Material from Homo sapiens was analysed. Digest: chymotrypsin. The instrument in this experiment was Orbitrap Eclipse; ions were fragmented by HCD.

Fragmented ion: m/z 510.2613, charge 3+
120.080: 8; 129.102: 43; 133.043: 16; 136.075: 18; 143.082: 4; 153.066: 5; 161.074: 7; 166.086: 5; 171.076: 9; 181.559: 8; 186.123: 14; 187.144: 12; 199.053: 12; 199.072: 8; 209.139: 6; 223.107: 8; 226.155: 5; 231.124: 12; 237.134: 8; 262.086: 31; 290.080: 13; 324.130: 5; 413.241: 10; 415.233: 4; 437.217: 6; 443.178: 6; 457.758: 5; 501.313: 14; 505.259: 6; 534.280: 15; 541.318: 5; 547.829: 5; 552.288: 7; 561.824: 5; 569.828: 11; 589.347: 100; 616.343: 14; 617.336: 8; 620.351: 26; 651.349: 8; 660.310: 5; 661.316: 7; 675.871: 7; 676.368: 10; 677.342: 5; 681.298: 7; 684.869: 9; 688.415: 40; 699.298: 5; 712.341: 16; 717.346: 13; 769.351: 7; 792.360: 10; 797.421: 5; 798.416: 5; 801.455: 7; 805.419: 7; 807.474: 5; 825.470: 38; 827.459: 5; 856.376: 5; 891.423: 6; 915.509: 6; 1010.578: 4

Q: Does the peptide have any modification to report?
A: Yes: carbamidomethylation on C1.

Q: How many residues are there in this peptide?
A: It contains 14 residues.

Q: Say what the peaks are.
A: y1 +F 166.086, y5 589.347, y6 +V 688.415, y7 +H 825.470, y7++ 413.241, y9 +GK 1010.578, y10++ +A 541.318, y11++ +G 569.828, y12++ +T 620.351, y13++ +E 684.869, b2 +C(+57.02)E 290.080, y13-H2O++ 675.871, y13-NH3++ 676.368, a1 133.043, a2 262.086, int GK 186.123, int HV-CO 209.139, int HV 237.134, immonium F 120.080

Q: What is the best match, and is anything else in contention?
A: C(+57.02)ETGAGKHVPRAVF (confidence 0.99)